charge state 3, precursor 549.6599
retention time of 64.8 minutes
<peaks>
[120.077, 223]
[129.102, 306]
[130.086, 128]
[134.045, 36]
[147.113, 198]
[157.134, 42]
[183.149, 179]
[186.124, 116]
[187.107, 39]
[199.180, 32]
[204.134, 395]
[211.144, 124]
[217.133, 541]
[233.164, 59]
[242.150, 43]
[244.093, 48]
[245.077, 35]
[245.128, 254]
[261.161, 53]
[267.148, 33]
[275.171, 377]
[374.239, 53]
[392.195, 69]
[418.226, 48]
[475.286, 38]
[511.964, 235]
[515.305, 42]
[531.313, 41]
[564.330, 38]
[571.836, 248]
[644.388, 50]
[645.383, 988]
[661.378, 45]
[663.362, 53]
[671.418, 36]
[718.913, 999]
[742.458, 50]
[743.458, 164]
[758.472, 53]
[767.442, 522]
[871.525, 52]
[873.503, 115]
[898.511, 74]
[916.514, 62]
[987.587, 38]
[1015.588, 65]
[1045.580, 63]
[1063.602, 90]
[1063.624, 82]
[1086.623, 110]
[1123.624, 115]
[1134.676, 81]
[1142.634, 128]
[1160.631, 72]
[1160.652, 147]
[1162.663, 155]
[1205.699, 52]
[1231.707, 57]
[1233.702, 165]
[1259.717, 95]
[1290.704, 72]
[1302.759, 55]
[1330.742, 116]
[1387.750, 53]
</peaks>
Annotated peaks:
147.113,y(1)+ +K
204.134,y(2)+ +G
275.171,y(3)+ +A
374.239,y(4)+ +V
475.286,y(5)+ +T
663.362,y(7)+ +TS
873.503,y(9)+ +PI
515.305,y(10)++ +R
645.383,y(12)++ +FI
718.913,y(13)++ +F
767.442,y(14)++ +P
511.964,y(14)+++
211.144,b(2)+ +IP
871.525,b(7)+
129.102,y(1)-H2O+
130.086,y(1)-NH3+
186.124,y(2)-H2O+
187.107,y(2)-NH3+
183.149,a(2)+
217.133,int PF-CO
233.164,int FI-CO
245.128,int PF
261.161,int FI
392.195,int PFF
564.330,int FFIR
661.378,int PFFIR
Sequence: IPFFIRPITSTVAGK
Certainty: confident, 99%
Theoretical neutral mass: 1645.9556 Da | Precursor mass error: +1.4 ppm | Share of listed intensity explained: 66% | Species: Sordaria macrospora | Order taken from the database: F4-I5, T9-S10

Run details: The biological material was derived from Sordaria macrospora. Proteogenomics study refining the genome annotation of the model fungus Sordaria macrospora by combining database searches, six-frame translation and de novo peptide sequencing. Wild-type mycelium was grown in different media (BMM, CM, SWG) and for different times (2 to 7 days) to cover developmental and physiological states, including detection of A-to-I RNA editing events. Recorded for this sample: strain: R19027 (wild type); genotype: wild type; genome: PRJNA391581; material: mycelium; time: 7 days; medium: BMM liquid medium; method: trypsin digestion, pH 8. Protein digestion was performed with trypsin.